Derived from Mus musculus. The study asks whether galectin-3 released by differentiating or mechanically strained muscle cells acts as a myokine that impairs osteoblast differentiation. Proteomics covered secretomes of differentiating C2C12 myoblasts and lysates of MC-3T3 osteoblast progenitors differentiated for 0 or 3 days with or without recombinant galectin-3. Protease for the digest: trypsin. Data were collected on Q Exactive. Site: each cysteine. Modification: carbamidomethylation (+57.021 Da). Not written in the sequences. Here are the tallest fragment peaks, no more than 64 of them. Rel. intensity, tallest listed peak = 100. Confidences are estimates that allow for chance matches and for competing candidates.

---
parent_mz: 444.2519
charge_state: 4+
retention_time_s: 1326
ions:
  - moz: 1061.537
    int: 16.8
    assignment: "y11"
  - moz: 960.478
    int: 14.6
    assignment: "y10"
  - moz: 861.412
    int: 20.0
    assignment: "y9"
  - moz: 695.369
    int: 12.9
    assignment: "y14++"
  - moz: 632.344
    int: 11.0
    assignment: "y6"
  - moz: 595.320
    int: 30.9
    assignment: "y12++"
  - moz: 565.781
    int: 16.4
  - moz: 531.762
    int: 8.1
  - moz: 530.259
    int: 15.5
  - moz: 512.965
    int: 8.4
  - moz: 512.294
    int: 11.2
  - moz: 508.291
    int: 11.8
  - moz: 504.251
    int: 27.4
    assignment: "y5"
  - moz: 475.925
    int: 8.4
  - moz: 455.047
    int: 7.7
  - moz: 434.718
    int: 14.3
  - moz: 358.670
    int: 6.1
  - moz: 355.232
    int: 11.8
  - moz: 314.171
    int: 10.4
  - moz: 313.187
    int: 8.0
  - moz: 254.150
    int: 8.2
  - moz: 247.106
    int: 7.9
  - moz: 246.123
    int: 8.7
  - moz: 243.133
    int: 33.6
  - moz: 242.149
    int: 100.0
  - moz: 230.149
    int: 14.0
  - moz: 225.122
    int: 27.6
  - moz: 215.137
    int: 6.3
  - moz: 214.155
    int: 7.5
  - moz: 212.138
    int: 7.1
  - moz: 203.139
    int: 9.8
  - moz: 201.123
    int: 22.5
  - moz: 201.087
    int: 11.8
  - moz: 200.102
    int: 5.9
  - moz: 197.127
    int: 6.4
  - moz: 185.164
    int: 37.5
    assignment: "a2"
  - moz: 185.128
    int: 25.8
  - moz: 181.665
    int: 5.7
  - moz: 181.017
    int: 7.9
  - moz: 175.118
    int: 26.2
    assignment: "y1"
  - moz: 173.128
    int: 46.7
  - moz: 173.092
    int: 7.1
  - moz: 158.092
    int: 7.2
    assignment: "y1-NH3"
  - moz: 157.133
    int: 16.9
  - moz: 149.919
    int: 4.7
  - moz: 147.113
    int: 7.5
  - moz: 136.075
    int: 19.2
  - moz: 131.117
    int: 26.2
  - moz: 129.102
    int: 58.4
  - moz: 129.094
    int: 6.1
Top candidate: VLATVTKTVGGDKNGGTR
Conf.: 0.90
Molecular formula: C74H132N24O26 | Backbone bonds with an ion: 8 of 17 | From protein: Large ribosomal subunit protein eL6 (Rpl6, P47911) | Protein positions: 96-113 | Species: Mus musculus